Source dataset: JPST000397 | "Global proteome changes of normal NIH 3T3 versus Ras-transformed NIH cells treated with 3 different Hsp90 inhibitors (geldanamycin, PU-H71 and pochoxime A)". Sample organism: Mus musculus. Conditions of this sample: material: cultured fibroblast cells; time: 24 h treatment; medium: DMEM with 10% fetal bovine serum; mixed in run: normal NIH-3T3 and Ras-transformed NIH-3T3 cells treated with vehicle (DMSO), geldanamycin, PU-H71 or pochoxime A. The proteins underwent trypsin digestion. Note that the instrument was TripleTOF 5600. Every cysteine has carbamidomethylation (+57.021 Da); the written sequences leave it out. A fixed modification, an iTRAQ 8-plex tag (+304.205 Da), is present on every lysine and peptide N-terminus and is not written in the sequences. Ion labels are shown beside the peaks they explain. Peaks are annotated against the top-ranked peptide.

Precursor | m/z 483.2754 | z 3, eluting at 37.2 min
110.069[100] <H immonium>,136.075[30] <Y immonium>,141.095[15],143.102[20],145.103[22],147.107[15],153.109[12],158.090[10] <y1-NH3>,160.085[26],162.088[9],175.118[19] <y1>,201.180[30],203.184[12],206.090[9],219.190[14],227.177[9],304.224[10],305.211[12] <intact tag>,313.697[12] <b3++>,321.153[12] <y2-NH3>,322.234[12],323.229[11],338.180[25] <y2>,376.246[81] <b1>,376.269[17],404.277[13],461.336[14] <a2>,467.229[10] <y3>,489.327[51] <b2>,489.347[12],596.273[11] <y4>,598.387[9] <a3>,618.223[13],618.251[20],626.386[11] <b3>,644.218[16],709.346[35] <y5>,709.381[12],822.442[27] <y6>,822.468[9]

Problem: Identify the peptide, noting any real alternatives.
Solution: ALHLLEEYR 99%

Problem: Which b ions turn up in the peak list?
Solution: b1, b2 and b3.